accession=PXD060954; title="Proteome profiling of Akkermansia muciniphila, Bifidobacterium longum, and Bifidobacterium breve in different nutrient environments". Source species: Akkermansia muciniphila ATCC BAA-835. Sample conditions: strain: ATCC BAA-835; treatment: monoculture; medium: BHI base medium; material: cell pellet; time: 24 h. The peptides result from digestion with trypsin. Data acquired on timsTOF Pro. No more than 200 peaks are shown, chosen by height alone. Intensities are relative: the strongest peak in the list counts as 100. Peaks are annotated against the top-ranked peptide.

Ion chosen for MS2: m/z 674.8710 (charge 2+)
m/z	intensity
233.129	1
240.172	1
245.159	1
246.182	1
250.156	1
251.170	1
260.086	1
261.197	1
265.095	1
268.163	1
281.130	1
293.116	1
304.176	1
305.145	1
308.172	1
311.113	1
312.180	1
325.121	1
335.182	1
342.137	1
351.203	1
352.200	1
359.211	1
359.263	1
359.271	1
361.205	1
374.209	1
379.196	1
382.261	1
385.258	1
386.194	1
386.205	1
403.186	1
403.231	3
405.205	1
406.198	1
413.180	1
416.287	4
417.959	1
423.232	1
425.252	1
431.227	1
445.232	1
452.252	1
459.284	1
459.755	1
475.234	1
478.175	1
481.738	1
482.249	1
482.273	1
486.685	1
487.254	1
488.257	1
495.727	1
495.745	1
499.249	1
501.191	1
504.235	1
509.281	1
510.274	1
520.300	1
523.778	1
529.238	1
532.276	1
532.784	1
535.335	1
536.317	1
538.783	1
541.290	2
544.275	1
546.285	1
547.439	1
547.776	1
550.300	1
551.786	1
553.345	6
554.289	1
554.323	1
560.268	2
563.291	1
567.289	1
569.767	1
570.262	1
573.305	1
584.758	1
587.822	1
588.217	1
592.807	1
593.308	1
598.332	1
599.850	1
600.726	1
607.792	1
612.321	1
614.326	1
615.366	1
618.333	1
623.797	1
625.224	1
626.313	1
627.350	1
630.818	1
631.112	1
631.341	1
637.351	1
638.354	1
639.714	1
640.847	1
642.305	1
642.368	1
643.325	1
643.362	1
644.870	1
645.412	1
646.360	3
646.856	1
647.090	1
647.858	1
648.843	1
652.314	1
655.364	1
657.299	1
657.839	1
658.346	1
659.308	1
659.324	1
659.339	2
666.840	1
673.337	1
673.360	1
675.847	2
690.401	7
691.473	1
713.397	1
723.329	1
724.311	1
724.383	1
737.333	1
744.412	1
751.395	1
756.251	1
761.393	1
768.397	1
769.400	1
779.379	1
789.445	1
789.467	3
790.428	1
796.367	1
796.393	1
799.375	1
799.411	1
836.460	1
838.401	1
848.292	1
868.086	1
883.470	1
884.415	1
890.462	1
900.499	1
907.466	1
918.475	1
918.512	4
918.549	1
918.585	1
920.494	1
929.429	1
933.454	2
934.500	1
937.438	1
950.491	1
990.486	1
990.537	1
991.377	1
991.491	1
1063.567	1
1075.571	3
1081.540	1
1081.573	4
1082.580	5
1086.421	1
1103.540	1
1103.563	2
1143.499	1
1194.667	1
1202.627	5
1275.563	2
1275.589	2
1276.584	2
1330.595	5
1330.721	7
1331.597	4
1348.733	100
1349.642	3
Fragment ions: a3 240.172, y2 246.182, b3-18 250.156, b3 268.163, int. HGI 308.172, y3 359.263, a4 403.231, int. IYE 406.198, y4 416.287, b4 431.227, int. HHGI 445.232, y8^2 459.755, b9^2 495.745, int. YEVH 529.238, a5 532.276, y5-17 536.317, y9^2 541.290, y5 553.345, b5 560.268, b11-18^2 592.807, b11-18^2+i 593.308, a6 631.341, y11-18^2 637.351, y11^2 646.360, y11^2+i 646.856, b6 659.339, y6 690.401, a7 768.397, a7+i 769.400, y7 789.467, b7 796.393, y8-18 900.499, y8 918.512, b8 933.454, b9 990.486, b9+i 991.491, y9-18 1063.567, a10 1075.571, y9 1081.573, y9+i 1082.580, b10 1103.563, y10 1194.667, b11 1202.627, p 1348.733
Leading candidate: GPIYEVHHGIVK
Est. probability: 0.99
Elemental formula: C63H97N17O16; Theoretical neutral mass: 1347.7299 Da; Explained intensity: 71%; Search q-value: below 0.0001; Source protein: DUF374 domain-containing protein (Amuc_1640, B2UM16); Protein's organism: Akkermansia muciniphila